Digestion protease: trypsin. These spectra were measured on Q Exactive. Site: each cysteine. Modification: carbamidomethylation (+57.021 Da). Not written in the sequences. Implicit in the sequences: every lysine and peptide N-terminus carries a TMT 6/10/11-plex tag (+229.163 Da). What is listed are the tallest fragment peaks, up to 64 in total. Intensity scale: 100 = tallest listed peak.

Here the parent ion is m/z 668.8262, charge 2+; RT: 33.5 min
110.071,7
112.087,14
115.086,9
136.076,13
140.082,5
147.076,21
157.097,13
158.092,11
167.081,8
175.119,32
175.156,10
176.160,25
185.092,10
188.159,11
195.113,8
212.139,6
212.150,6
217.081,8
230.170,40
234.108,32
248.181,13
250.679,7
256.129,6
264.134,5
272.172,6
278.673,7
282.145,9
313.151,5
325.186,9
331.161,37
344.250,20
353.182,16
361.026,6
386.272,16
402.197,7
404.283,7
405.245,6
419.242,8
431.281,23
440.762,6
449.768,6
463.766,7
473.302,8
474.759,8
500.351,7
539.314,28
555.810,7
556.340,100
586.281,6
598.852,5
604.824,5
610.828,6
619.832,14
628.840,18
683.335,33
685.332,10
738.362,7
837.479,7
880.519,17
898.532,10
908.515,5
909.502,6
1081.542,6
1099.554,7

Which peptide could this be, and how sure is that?
SRT[Phospho]PPSAPSQ
Certainty: probable

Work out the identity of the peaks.
- 556.340: b3-H3PO4
- 230.170: whole tag
- 331.161: y3
- 683.335: y7
- 234.108: y2
- 147.076: y1
- 353.182: PPSA internal
- 619.832: precursor-H3PO4 2+
- 112.087: immonium R-NH3
- 282.145: PPS internal
- 419.242: b6-H3PO4 2+
- 473.302: b2
- 217.081: y2-NH3
- 837.479: b6-H3PO4
- 402.197: y4
- 586.281: y6
- 256.129: PSA internal
- 264.134: PPS-H2O internal
- 908.515: b7-H3PO4
- 313.151: y3-H2O

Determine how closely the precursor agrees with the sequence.
We calculate m/z 668.8266, so the error is -0.6 ppm.

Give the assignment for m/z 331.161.
m/z 331.161 is y3: the last 3 residues (PSQ), charge 1+.